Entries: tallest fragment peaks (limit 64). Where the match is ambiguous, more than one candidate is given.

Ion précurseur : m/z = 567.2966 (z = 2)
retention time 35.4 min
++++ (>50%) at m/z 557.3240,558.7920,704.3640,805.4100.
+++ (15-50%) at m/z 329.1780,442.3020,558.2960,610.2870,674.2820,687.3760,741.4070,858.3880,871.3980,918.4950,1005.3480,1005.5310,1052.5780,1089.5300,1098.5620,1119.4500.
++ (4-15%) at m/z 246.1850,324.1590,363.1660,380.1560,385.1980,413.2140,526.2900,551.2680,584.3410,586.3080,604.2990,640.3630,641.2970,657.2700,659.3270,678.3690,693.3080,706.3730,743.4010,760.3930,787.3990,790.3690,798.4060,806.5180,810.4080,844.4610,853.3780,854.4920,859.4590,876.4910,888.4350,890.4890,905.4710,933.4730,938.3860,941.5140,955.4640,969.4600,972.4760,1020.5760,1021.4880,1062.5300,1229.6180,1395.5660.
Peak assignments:
246.1850,y2
442.3020,y4
557.3240,y5
704.3640,y6
805.4100,y7
918.4950,y8
1005.5310,y9
329.1780,b3
640.3630,y6-64
787.3990,y7-18
854.4920,y8-64
674.2820,b6-18
871.3980,b8-17
969.4600,b9-18
558.2960,prec-18^2+
558.7920,prec-17^2+
Top hit: QSLTM[+15.9949]DPVVK, confident, 99%
Calculated monoisotopic mass: 1132.5798 Da | Mass error: -1.0 ppm | Bonds covered: 7 of 9 | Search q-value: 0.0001 | Protein's organism: Homo sapiens

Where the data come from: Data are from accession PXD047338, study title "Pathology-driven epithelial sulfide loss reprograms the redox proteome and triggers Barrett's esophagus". The sample was obtained from Homo sapiens. The sample: material: esophageal biopsy. Protein cleavage by trypsin. The spectra were recorded on timsTOF Pro 2.